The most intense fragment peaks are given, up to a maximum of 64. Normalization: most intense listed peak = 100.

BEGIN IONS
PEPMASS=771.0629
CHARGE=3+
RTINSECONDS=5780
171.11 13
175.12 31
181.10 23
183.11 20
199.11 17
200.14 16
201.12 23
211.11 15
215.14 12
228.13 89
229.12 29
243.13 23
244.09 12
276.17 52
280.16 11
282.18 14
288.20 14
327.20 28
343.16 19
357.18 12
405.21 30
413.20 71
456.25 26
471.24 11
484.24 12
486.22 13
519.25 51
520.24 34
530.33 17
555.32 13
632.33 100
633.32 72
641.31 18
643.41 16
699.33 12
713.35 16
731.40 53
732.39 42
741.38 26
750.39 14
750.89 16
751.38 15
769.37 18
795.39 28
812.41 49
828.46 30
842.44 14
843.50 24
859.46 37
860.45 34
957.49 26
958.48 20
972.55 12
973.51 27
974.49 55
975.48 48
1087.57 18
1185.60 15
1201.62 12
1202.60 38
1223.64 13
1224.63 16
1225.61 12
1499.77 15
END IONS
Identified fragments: y1 175.12, y2 276.17, y3 405.21, y4 519.25, y5 632.33, y6 731.40, y7 859.46, y8 974.49, y9 1087.57, y10 1202.60, y13 1499.77, y13²⁺ 750.39, b2 228.13, b3 327.20, b4 456.25, b5 555.32, b7 741.38, b8 812.41, y7-NH3 842.44, b2-NH3 211.11, b8-NH3 795.39, a2 200.14, int PT-CO 171.11, int PT-H2O 181.10, int TV-H2O 183.11, int PT 199.11, int TV 201.12, int VE 229.12, int N(+0.98)Q 244.09, int NVE 343.16, int LN(+0.98)Q 357.18, int PTVD 413.20, int PTVDLN(+0.98) 641.31, y13²⁺ 13C 750.89
Possible identities:
1) LNVEVDAAPTVDLN(+0.98)QVLNETR 95%
Molecular formula: C98H163N27O37
Precursor mass error: -1.5 ppm
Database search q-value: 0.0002
From protein: Keratin, type I cuticular Ha3-I (KRT33A, O76009)
Protein positions: 209-229

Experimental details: The biological source of the sample is Homo sapiens. Digestion was done with trypsin. Instrument: Q Exactive (fragmentation by HCD).